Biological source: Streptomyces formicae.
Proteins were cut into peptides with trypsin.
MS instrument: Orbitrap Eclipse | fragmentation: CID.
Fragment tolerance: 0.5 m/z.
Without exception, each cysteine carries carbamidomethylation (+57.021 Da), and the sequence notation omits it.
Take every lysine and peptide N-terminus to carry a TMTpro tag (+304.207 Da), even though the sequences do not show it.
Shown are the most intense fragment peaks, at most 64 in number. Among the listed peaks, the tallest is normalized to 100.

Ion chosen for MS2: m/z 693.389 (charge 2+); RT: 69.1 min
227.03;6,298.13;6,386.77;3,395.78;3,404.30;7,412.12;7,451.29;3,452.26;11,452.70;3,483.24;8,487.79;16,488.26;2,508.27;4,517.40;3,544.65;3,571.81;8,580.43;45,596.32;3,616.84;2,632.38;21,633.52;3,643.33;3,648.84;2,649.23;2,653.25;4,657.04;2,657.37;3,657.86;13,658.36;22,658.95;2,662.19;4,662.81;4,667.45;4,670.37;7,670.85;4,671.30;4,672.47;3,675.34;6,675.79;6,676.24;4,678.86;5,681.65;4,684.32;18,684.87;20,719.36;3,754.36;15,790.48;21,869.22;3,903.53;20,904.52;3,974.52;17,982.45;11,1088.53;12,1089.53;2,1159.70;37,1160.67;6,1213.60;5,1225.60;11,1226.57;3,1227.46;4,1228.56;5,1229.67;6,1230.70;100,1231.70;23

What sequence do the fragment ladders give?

Neutral mass 1384.763 Da (precursor m/z 693.389, 2+).

The y ladder begins at 19.018 (water plus a proton) and is read from the C-terminus:
y2 227.03: +208.01 = a gap that fits A + H (order open)
y3 298.13: +71.10 = A
y4 412.12: +113.99 = N
y5 483.24: +71.12 = A
y6 596.32: +113.08 = L/I
y7 667.45: +71.13 = A
y8 754.36: +86.91 = S
y10 982.45: +228.09 = a gap that fits D + L/I, or E + V, or M + P, or N + N (order open)
Subtract the last y ion from the whole peptide (MH+): 403.32 = V with the terminal +304.21

Take a proton (1.007) as the start and read the b series from the N-terminus:
b1 404.30: +403.29 = V with the terminal +304.21
b2 517.40: +113.10 = L/I
b3 632.38: +114.98 = D
b4 719.36: +86.98 = S
b5 790.48: +71.12 = A
b6 903.53: +113.05 = L/I
b7 974.52: +70.99 = A
b8 1088.53: +114.01 = N
b9 1159.70: +71.17 = A
b10 1230.70: +71.00 = A
Last b ion to whole peptide (MH+, less water): 137.06 = H

Calculated mass 1384.764 Da; matched peptide VLDSAIANAAH. Telling L from I takes more than these masses.

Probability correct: 0.99
Matched peaks: y2 227.03; y3 298.13; y4 412.12; y5 483.24; y6 596.32; y7 667.45; y8 754.36; y10 982.45; b1 404.30; b2 517.40; b3 632.38; b4 719.36; b5 790.48; b6 903.53; b7 974.52; b8 1088.53; b9 1159.70; b10 1230.70; b10-NH3 1213.60; parent-H2O(2+) 684.32; b3 M+1 633.52; b6 M+1 904.52; b8 M+1 1089.53; b9 M+1 1160.67; b10 M+1 1231.70